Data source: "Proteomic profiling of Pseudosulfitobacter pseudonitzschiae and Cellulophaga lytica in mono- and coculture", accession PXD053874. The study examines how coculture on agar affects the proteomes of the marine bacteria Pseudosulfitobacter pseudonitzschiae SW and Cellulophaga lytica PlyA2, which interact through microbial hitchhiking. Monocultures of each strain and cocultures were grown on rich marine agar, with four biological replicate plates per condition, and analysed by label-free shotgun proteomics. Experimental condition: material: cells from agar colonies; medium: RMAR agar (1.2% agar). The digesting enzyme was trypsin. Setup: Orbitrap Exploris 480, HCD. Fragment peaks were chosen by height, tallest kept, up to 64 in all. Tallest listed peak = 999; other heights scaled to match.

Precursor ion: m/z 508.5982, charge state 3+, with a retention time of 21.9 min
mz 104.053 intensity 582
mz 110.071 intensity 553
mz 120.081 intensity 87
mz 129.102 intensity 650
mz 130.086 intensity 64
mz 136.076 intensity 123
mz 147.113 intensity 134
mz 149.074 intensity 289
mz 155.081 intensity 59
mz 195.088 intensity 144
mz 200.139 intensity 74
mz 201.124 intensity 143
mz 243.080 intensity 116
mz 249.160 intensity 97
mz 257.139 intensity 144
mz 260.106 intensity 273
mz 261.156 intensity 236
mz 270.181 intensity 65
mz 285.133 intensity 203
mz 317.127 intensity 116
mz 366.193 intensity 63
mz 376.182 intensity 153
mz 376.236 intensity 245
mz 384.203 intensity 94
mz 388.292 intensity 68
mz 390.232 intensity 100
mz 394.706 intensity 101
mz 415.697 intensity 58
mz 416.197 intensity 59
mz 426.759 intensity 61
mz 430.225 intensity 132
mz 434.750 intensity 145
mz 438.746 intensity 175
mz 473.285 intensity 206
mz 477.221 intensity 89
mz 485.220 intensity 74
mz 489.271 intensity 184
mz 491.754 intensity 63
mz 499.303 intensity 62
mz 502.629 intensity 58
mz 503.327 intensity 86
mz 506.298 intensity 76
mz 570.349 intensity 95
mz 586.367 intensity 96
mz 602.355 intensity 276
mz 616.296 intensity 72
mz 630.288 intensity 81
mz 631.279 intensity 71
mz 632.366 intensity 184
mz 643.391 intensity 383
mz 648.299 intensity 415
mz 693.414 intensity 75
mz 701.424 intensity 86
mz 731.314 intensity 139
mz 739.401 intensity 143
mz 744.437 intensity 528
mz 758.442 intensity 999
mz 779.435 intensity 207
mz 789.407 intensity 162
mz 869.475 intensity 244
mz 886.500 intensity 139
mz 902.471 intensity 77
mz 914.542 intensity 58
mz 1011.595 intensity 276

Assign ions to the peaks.
147.113 [y1 +K], 388.292 [y3 +LK], 503.327 [y4 +D], 632.366 [y5 +E], 779.435 [y6 +F], 438.746 [y7^2+ +P], 648.299 [b6], 129.102 [y1-H2O], 130.086 [y1-NH3], 430.225 [y7-NH3^2+], 630.288 [b6-H2O], 631.279 [b6-NH3], 616.296 [b11-H2O^2+], 120.081 [imm(F)]

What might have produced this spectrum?
KFEEGGPFEDLKK - 0.99
Another precursor seems to contribute: MQGVLLDNK (2+), giving 260.106 [b2], 261.156 [y2], 317.127 [b3], 376.182 [y3], 416.197 [b4], 489.271 [y4], 602.355 [y5], 701.424 [y6], 758.442 [y7], 886.500 [y8]